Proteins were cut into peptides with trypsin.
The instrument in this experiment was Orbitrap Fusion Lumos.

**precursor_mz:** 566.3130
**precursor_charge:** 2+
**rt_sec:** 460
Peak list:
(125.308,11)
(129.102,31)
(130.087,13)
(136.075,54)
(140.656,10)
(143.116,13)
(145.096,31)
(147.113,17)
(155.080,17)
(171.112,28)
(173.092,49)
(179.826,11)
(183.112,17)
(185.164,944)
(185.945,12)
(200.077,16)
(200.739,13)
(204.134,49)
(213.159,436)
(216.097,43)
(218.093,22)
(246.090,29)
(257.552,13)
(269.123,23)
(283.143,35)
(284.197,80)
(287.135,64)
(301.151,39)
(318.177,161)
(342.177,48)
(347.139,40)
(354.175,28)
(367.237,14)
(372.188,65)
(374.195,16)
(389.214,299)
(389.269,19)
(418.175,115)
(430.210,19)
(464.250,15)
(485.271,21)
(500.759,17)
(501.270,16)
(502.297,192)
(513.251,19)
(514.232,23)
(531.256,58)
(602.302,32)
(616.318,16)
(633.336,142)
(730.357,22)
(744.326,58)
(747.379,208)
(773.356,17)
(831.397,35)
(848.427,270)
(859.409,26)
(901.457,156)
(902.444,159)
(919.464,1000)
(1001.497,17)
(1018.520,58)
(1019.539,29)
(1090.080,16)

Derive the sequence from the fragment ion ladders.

Since the precursor at m/z 566.3130 has charge 2+, its neutral mass is 1130.611 Da.

y series (read from the C-terminus; start 19.018, water plus a proton):
y1 147.113: +128.095 = K
y2 204.134: +57.021 = G
y3 318.177: +114.043 = N
y4 389.214: +71.037 = A
y5 502.297: +113.083 = L/I
y6 633.336: +131.039 = M
y7 747.379: +114.043 = N
y8 848.427: +101.048 = T
y9 919.464: +71.037 = A
MH+ exceeds the last y ion by 212.15, corresponding to a gap that fits L/I + V (order open)

The b-ion series, read from the N-terminus, with a start of 1.007 (one proton):
b2 213.159: +212.152 = a gap that fits L/I + V (order open)
b3 284.197: +71.038 = A

The steps fix {212.152}ATNMLANGK, where a mass stands for residues that they leave open. L = Leu or Ile.

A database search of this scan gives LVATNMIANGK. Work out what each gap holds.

LV accounts for the 212.152 gap (calc. 212.152).
Its calculated mass is 1130.612 Da, and the precursor gives 1130.611.

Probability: 0.99
Interpreted peaks: y1 147.113, y2 204.134, y3 318.177, y4 389.214, y5 502.297, y6 633.336, y7 747.379, y7 2+ 374.195, y8 848.427, y9 919.464, b2 213.159, b3 284.197, y1-H2O 129.102, y1-NH3 130.087, y3-NH3 301.151, y4-NH3 372.188, y5-NH3 485.271, y6-NH3 616.318, y7-NH3 730.357, y8-NH3 831.397, y9-H2O 901.457, y9-NH3 902.444, y10-NH3 1001.497, y10-H2O 2+ 500.759, b4-H2O 367.237, a2 185.164, int. AT-CO 145.096, int. AT-H2O 155.080, int. VA 171.112, int. AT 173.092, int. TN 216.097, int. NM-CO 218.093, int. NM 246.090, int. ATN-H2O 269.123, int. ATN 287.135, int. TNM 347.139, int. ATNM 418.175, int. NMIA 430.210